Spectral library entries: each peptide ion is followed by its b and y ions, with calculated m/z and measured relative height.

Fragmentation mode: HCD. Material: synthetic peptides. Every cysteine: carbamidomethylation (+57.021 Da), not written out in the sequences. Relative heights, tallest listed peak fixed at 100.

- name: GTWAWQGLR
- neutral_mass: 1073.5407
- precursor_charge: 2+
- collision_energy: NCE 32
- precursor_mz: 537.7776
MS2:
159.076 : 9 b2
175.119 : 11 y1
288.203 : 3 y2
330.185 : 2 y5²⁺
345.156 : 11 b3
345.224 : 26 y3
416.193 : 6 b4
458.743 : 3 y7²⁺
473.283 : 36 y4
602.272 : 1 b5
659.362 : 100 y5
730.399 : 91 y6
916.479 : 27 y7
$$$$

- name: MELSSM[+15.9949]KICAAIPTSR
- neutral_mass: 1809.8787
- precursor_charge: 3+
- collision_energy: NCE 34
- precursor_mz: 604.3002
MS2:
175.119 : 7 y1
230.629 : 9 y4²⁺
261.090 : 55 b2
262.151 : 2 y2
363.199 : 4 y3
374.174 : 7 b3
460.251 : 100 y4
558.813 : 9 y10²⁺
573.336 : 15 y5
632.331 : 4 y11²⁺
644.373 : 21 y6
675.847 : 6 y12²⁺
715.410 : 22 y7
719.363 : 13 y13²⁺
775.905 : 10 y14²⁺
823.369 : 1 b7
840.426 : 3 y15²⁺
875.440 : 56 y8
936.453 : 2 b8
988.524 : 28 y9
1116.619 : 7 y10
1238.558 : 2 b11
$$$$

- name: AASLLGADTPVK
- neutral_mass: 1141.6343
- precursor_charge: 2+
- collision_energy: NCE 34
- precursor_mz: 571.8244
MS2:
143.081 : 14 b2
147.113 : 7 y1
230.114 : 30 b3
246.181 : 3 y2
343.198 : 9 b4
343.234 : 42 y3
400.729 : 3 y8²⁺
444.282 : 24 y4
456.282 : 3 b5
559.309 : 6 y5
630.346 : 10 y6
687.367 : 100 y7
800.451 : 54 y8
913.535 : 7 y9
1000.567 : 12 y10
$$$$

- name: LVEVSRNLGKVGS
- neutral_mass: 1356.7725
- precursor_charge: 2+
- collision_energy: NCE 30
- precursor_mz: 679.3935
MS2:
213.160 : 43 b2
262.140 : 4 y3
342.202 : 22 b3
390.235 : 4 y4
447.256 : 9 y5
508.796 : 9 y10²⁺
548.827 : 17 b10²⁺
573.317 : 22 y11²⁺
598.362 : 100 b11²⁺
622.852 : 13 y12²⁺
626.872 : 35 b12²⁺
911.531 : 17 b8
917.516 : 13 y9
968.552 : 22 b9
1016.585 : 9 y10
1096.647 : 17 b10
1145.627 : 22 y11
$$$$

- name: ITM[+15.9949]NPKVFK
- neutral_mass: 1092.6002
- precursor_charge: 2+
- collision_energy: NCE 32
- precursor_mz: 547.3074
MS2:
147.113 : 32 y1
215.139 : 26 b2
294.181 : 32 y2
362.174 : 3 b3
366.724 : 1 y6²⁺
393.250 : 11 y3
440.241 : 28 y7²⁺
476.217 : 6 b4
490.765 : 100 y8²⁺
521.345 : 5 y4
618.397 : 48 y5
701.365 : 3 b6
732.440 : 39 y6
800.433 : 11 b7
879.476 : 38 y7
947.502 : 7 b8
980.523 : 28 y8
$$$$